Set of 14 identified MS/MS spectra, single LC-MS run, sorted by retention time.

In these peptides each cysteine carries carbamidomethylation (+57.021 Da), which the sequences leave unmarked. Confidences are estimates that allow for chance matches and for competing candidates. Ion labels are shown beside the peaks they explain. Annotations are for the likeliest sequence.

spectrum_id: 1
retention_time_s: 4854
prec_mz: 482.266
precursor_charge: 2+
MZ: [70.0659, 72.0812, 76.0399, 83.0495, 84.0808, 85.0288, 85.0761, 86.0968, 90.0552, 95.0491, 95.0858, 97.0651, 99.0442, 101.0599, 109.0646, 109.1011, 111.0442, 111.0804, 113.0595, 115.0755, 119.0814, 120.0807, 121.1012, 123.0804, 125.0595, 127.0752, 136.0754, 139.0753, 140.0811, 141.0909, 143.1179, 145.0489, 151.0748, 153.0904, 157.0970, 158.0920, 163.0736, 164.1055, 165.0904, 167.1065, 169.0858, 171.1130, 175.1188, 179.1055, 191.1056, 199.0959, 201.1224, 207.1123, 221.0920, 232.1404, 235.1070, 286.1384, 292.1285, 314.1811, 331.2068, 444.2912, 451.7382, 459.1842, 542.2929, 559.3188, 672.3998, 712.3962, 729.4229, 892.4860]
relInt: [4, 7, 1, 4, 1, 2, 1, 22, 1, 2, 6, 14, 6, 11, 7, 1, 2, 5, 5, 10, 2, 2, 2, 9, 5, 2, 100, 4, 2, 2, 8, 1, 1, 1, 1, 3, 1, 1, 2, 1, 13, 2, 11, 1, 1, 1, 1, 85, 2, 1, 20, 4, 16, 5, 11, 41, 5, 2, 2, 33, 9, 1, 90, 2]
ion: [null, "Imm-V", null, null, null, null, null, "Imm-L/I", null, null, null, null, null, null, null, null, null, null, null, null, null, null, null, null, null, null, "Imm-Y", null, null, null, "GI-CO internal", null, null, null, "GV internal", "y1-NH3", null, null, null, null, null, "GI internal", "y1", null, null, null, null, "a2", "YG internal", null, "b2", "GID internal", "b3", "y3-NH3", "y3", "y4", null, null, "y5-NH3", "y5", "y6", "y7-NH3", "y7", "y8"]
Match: AYGIDLGVR (high, 99%)
Modified residues: none
Bond coverage: 7 of 8

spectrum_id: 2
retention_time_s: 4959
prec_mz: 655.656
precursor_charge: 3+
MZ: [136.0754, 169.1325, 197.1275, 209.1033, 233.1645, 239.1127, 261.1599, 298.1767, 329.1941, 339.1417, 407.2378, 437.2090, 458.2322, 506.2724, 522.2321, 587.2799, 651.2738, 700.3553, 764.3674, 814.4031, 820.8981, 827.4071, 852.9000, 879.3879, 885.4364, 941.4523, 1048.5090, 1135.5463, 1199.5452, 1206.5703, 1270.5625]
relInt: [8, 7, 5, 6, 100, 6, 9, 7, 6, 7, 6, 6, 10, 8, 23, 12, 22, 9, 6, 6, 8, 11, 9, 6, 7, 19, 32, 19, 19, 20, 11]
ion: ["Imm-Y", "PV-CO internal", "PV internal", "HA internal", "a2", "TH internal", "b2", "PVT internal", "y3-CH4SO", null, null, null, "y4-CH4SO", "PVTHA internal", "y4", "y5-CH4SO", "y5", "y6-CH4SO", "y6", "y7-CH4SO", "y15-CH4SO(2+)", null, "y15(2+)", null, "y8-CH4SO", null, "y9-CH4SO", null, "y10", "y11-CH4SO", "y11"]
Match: FLPVTHASYANLEEM[Oxidation]AR (fairly high, 90%)
Modified residues: oxidation on M15
Bond coverage: 6 of 16

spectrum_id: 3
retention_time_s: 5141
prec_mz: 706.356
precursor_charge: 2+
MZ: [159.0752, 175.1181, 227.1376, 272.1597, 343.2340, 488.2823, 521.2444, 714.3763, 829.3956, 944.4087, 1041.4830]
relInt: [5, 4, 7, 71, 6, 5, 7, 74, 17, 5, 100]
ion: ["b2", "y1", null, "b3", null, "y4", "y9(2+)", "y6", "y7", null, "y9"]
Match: TGLVPDDPEAELR (high, 99%)
Modified residues: none
Bond coverage: 7 of 12

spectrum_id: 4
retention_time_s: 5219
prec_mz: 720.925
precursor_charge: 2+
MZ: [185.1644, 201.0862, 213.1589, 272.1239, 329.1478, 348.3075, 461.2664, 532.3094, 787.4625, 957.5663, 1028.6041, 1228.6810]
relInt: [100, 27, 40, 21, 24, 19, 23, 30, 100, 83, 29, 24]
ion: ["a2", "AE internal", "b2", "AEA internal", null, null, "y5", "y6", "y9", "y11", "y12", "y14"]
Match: LVAEAGIGVVASGVAK (fairly high, 90%)
Modified residues: none
Bond coverage: 6 of 15

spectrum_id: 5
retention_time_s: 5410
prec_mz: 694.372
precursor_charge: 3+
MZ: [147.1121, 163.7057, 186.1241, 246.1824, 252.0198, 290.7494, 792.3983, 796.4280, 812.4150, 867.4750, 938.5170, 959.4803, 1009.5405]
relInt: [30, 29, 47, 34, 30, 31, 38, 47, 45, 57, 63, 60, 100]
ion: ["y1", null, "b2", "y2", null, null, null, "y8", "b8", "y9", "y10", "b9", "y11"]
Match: GKDEATPLFLAAAGDHAAVVK (fairly high, 90%)
Modified residues: none
Bond coverage: 9 of 20

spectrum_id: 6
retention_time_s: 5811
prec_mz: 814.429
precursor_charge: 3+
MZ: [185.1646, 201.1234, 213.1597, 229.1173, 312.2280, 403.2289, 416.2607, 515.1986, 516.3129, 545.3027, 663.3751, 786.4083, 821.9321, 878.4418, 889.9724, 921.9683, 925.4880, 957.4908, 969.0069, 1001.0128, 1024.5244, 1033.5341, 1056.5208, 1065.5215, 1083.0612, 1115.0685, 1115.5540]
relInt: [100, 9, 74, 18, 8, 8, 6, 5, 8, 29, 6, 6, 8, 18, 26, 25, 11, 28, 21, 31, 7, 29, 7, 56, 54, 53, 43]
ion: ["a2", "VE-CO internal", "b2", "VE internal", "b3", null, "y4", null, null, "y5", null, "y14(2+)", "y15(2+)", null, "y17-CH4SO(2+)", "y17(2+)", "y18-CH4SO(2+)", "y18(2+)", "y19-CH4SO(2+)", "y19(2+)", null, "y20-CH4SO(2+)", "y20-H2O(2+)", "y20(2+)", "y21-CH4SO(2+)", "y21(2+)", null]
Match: VIVESAAEARPGVLELM[Oxidation]DEGLAR (fairly high, 90%)
Modified residues: oxidation on M17
Bond coverage: 9 of 22

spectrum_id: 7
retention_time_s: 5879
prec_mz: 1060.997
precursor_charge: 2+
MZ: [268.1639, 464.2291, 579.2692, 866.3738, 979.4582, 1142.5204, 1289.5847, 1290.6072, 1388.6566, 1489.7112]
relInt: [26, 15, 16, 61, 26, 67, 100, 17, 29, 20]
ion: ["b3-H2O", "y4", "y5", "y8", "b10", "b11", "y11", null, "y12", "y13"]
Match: ATISDGSTVFYITDADTSEK (fairly high, 90%)
Modified residues: none
Bond coverage: 8 of 19

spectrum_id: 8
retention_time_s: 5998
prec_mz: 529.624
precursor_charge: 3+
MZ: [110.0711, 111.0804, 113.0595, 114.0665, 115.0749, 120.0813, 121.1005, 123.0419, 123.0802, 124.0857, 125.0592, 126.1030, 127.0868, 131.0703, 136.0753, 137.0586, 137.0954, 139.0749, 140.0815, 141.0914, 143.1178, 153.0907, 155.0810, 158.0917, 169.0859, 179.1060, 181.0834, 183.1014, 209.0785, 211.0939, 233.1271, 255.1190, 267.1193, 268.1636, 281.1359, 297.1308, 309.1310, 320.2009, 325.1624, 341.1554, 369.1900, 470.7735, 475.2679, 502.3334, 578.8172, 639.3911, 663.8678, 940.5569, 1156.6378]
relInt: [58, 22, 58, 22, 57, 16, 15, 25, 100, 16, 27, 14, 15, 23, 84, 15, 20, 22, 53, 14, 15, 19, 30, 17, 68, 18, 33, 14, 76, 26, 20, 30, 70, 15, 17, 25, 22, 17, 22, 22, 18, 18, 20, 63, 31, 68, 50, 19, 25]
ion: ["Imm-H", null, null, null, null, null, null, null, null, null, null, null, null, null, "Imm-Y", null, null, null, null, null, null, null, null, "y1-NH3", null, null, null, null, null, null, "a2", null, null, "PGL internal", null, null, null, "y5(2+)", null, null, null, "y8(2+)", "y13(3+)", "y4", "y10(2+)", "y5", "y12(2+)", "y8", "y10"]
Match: YPGLSESTIHTLLR (fairly high, 90%)
Modified residues: none
Bond coverage: 6 of 13

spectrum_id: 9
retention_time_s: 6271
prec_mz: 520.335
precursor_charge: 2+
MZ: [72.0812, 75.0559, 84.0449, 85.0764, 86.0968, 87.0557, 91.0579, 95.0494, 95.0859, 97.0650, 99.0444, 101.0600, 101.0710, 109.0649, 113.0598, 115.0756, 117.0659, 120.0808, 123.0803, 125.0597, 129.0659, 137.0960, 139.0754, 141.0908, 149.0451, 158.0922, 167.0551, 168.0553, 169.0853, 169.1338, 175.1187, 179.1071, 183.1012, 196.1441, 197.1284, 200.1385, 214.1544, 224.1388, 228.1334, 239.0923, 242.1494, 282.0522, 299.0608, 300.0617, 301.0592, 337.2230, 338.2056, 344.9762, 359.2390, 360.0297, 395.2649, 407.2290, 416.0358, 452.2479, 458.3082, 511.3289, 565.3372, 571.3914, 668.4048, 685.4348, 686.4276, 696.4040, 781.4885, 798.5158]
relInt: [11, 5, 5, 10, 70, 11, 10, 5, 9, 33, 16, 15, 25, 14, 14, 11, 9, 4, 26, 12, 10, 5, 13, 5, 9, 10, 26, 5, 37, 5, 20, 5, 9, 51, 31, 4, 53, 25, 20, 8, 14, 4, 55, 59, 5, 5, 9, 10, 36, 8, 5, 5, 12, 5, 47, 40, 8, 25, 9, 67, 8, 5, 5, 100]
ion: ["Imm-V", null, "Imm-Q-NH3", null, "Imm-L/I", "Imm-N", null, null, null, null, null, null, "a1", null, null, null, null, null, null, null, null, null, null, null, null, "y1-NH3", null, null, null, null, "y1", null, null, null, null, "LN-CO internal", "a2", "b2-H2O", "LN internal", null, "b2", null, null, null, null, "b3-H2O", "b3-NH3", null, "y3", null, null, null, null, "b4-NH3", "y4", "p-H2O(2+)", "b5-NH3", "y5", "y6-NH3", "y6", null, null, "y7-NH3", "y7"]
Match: QILNLVALR (high, 99%)
Modified residues: none
Bond coverage: 6 of 8

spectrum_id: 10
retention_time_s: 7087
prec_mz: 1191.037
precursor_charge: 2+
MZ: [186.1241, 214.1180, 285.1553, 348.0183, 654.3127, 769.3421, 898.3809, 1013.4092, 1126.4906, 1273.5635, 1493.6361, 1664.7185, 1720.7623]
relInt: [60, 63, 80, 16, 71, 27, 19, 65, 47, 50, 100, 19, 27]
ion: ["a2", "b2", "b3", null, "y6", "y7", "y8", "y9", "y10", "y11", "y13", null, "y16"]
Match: NVAAGM[Oxidation]TGGLGYFLDEDGSFTDK (fairly high, 90%)
Modified residues: oxidation on M6
Bond coverage: 10 of 22

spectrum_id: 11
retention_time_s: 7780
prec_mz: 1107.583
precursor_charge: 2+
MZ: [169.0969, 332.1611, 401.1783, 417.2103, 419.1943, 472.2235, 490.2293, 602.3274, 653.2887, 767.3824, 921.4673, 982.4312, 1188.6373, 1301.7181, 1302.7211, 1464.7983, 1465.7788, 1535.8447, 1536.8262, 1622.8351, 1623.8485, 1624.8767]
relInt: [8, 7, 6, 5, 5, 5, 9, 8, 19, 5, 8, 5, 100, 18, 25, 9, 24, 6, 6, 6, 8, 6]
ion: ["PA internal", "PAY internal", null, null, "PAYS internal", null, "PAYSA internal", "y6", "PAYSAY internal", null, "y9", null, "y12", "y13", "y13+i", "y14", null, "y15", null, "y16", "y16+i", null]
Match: FIPAYSAYLPGLYGVGPTTAR (fairly high, 90%)
Modified residues: none
Bond coverage: 7 of 20

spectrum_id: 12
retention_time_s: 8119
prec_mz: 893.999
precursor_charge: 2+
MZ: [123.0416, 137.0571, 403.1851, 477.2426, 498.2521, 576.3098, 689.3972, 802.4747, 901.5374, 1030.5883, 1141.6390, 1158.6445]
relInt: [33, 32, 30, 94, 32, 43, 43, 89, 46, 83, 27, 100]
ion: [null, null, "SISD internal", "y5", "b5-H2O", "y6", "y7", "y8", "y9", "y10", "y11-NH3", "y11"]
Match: LSISDIQEVILVGGSTR (fairly high, 90%)
Modified residues: none
Bond coverage: 7 of 16

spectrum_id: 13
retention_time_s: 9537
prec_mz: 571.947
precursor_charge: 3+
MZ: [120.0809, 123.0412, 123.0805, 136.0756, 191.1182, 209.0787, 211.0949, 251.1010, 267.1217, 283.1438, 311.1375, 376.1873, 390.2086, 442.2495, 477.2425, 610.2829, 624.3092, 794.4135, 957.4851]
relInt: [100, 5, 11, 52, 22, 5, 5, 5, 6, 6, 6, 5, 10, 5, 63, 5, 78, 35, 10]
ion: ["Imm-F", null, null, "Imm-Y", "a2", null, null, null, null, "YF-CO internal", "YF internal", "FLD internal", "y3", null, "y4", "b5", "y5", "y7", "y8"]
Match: AFLDYFYGLFSTNR (fairly high, 90%)
Modified residues: none
Bond coverage: 6 of 13

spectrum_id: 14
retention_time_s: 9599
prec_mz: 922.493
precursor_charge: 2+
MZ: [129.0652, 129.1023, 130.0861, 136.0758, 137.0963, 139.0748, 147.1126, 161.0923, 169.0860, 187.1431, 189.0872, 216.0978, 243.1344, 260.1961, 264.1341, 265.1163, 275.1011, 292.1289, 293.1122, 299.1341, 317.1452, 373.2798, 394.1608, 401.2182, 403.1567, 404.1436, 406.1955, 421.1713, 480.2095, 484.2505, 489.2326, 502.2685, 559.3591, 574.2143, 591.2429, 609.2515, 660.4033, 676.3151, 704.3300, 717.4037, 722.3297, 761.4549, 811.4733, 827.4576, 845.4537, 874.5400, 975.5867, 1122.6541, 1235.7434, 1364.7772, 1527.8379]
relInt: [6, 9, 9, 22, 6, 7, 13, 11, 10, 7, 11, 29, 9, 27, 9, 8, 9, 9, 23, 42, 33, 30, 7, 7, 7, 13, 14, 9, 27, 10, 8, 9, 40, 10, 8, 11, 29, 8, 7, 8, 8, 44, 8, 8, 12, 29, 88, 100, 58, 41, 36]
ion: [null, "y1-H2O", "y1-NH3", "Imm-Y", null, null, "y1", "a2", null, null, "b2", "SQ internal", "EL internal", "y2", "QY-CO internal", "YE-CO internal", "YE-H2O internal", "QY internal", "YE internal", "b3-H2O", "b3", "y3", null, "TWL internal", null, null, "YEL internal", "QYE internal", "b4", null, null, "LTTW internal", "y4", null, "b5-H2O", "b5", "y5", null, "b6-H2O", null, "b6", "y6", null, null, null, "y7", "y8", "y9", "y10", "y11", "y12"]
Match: TSQYELFTLTTWLLK (high, 99%)
Modified residues: none
Bond coverage: 13 of 14

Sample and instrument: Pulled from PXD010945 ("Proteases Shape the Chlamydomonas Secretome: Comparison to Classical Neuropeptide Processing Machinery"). Material from Chlamydomonas reinhardtii was analysed. Experimental condition: material: soluble secretome of mating gametes; extract: SDS-PAGE gel slice, tryptic digest. The protein sample was treated with trypsin for digestion. Instrument of acquisition: Orbitrap Fusion.